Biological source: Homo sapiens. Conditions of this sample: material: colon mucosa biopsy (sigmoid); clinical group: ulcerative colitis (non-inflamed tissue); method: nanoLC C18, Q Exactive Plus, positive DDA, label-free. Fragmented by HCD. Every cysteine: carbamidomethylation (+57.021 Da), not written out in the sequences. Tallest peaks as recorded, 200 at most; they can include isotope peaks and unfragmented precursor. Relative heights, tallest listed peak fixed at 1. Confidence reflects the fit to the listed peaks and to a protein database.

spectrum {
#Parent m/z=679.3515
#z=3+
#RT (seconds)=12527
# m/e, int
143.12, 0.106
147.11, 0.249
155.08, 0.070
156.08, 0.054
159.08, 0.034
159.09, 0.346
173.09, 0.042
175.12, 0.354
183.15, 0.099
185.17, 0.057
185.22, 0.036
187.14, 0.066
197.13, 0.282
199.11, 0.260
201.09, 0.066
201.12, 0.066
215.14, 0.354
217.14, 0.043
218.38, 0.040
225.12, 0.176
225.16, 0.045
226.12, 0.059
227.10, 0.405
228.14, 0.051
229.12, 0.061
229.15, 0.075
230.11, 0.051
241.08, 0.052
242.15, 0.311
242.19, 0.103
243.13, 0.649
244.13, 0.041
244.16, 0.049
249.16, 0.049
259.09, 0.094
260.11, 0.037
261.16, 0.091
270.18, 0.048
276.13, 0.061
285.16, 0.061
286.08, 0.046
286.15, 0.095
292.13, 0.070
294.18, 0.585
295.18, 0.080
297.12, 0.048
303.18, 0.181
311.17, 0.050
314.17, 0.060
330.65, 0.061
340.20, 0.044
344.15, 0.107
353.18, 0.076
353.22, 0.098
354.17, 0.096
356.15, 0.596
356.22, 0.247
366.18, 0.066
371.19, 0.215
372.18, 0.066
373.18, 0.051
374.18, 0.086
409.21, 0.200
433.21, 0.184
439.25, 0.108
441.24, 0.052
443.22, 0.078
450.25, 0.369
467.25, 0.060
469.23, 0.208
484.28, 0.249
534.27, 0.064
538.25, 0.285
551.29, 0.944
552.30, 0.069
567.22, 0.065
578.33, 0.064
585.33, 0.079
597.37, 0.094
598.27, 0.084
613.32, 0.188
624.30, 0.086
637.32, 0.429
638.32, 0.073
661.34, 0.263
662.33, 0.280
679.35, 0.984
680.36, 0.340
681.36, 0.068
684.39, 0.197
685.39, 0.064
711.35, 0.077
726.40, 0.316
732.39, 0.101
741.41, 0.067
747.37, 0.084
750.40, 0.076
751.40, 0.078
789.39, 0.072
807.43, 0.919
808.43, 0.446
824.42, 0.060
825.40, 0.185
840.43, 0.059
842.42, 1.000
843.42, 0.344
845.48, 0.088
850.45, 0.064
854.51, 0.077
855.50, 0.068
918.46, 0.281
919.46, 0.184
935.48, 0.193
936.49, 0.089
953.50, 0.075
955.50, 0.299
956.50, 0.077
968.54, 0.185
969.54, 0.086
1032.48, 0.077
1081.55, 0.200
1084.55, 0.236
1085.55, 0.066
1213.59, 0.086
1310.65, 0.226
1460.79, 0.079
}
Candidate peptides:
1. LELQLEPEELYQTFQR [99%]
Modifications: none
Chemical formula: C92H142N22O30
Monoisotopic mass: 2035.0262 Da
Backbone bonds with an ion: 13 of 15
Organism: Homo sapiens
Measured neutral mass: 2035.033 Da
What each peak is:
m/z 175.12: y1
m/z 199.11: internal EP-28
m/z 215.14: a2
m/z 225.12: b2-18
m/z 227.10: internal EP
m/z 230.11: internal QT
m/z 241.08: internal EE-18
m/z 242.15: internal LQ
m/z 243.13: b2
m/z 259.09: internal EE
m/z 286.15: y2-17
m/z 292.13: internal YQ
m/z 303.18: y2
m/z 353.18: internal ELQ-18
m/z 354.17: internal EEL-18
m/z 356.15: internal EPE
m/z 356.22: b3
m/z 371.19: internal ELQ
m/z 372.18: internal EEL
m/z 433.21: y3-17
m/z 450.25: y3
m/z 467.25: b4-17
m/z 469.23: internal LEPE
m/z 484.28: b4
m/z 534.27: y4-17
m/z 551.29: y4
m/z 552.30: y4 isotope
m/z 597.37: b5
m/z 661.34: y5-18
m/z 662.33: y5-17
m/z 679.35: precursor^3
m/z 711.35: y11-18^2
m/z 726.40: b6
m/z 825.40: y6-17
m/z 842.42: y6
m/z 843.42: y6 isotope
m/z 935.48: b8-17
m/z 955.50: y7
m/z 956.50: y7 isotope
m/z 1081.55: b9
m/z 1084.55: y8
m/z 1213.59: y9
m/z 1310.65: y10